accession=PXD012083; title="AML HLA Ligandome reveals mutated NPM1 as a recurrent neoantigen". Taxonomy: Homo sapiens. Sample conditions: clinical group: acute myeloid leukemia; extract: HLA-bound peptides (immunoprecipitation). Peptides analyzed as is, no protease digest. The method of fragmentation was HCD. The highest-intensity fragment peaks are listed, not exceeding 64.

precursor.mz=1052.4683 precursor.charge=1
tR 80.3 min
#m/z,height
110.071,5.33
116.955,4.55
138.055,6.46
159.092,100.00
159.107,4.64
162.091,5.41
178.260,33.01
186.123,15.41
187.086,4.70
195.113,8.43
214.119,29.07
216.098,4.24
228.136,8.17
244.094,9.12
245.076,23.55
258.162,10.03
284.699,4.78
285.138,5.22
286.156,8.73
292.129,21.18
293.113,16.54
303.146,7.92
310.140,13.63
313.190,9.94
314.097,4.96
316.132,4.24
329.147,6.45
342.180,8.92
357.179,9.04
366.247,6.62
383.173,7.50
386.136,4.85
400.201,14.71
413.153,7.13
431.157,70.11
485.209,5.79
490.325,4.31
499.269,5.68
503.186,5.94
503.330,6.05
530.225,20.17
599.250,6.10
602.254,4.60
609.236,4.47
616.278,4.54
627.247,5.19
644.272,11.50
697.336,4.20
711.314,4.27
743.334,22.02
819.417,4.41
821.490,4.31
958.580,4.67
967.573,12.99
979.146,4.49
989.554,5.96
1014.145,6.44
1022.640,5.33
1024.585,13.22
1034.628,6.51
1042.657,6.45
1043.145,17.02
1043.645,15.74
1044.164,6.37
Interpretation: DEWVNVQY, probability 0.98
Mods: none | Elemental formula: C48H65N11O16 | Theoretical neutral mass: 1051.4611 Da | Bonds covered: 5 of 7 | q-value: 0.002 | Source protein: Pleckstrin homology domain-containing family M member 1 (PLEKHM1, Q9Y4G2) | Protein positions: 633-640 | Protein's organism: Homo sapiens | Measured neutral mass: 1051.461 Da | Stretches of unproven order: D1-E2, Q7-Y8
Matched peaks: 159.092: imm. W, 245.076: b2+, 292.129: y2-H2O+, 310.140: y2+, 313.190: internal VNV, 342.180: internal NVQ, 400.201: internal WVN, 431.157: b3+, 499.269: internal WVNV, 530.225: b4+, 616.278: a5+, 627.247: b5-NH3+, 644.272: b5+, 743.334: b6+